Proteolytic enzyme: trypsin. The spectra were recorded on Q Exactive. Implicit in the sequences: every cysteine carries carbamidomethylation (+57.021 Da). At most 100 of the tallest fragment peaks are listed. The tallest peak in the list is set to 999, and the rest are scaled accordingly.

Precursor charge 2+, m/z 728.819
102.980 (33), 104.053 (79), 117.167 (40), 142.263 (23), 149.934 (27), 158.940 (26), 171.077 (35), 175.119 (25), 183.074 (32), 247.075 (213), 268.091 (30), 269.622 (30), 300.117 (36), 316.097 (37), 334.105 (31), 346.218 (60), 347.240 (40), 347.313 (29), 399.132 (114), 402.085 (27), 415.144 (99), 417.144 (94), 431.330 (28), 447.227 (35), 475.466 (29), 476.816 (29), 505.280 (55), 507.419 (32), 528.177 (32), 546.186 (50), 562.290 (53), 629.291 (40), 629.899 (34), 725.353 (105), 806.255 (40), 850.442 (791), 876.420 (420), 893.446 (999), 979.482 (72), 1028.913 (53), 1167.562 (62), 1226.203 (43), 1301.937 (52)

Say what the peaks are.
  104.053 immonium M
  175.119 y1+
  247.075 b2+
  316.097 b3-H2O+
  334.105 b3+
  346.218 y2+
  417.144 b4-H2O+
  447.227 y7++
  546.186 b5-H2O+
  562.290 y4+
  725.353 y5+
  876.420 y7-NH3+
  893.446 y7+

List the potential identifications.
1) MDSTEPAYSEK(+43.01)R - good

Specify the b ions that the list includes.
b2 and b3.

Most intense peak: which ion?
The peak at m/z 893.446 is assigned to y7+, which represents the last 7 residues (PAYSEKR), charge 1+.

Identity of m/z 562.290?
Assignment for m/z 562.290: y4+, i.e. the last 4 residues (SEKR), charge 1+.

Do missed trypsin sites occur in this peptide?
Zero missed sites.